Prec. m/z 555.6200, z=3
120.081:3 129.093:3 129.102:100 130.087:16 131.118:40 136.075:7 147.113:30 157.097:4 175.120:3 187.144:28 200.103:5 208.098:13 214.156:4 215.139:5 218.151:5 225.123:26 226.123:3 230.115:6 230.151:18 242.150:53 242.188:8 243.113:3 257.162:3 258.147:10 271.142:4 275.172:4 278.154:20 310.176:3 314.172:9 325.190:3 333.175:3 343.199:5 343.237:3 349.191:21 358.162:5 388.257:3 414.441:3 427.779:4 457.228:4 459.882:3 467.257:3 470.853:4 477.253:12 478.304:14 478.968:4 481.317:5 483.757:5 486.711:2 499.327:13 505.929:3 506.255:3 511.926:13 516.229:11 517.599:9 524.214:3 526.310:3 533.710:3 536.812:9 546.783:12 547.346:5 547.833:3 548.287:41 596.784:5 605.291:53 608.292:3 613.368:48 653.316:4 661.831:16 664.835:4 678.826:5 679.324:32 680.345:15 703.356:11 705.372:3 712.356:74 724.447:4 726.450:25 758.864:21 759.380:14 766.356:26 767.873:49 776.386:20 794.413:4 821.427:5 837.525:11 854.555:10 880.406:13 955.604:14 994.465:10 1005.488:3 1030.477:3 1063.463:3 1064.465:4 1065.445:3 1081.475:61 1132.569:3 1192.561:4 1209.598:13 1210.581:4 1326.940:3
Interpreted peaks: y1-H2O = 129.102, y1-NH3 = 130.087, y1 = 147.113, internal TL-CO = 187.144, internal AQ = 200.103, a2 = 214.156, internal TL = 215.139, b2-NH3 = 225.123, internal QT = 230.115, b2 = 242.150, internal LK = 242.188, internal AQA = 271.142, y2 = 278.154, b3-H2O = 325.190, b3 = 343.199, internal TLK = 343.237, y3 = 349.191, y4 = 477.253, y5 = 548.287, y11-NH3++ = 596.784, y11++ = 605.291, y12-NH3++ = 653.316, y12++ = 661.831, y6 = 679.324, y13-H2O++ = 703.356, y13++ = 712.356, y7 = 766.356, y14-NH3++ = 767.873, y14++ = 776.386, y8 = 880.406, y10-H2O = 1063.463, y10-H2O iso1 = 1064.465, y10 = 1081.475
Candidate: IQTLKSNNSMAQAMK
Confidence: secure, 99%
Elemental formula: C68H121N21O23S2; Calculated monoisotopic mass: 1663.8386 Da; Intensity explained: 60%; Bonds covered: 13 of 14; Protein: Charged multivesicular body protein 2a (CHMP2A, O43633); Precursor neutral mass: 1663.838 Da; Order not fixed by the main ion series: S6-N7

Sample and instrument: The sample was taken from Homo sapiens. The sample was digested using trypsin. The data were collected using HCD fragmentation.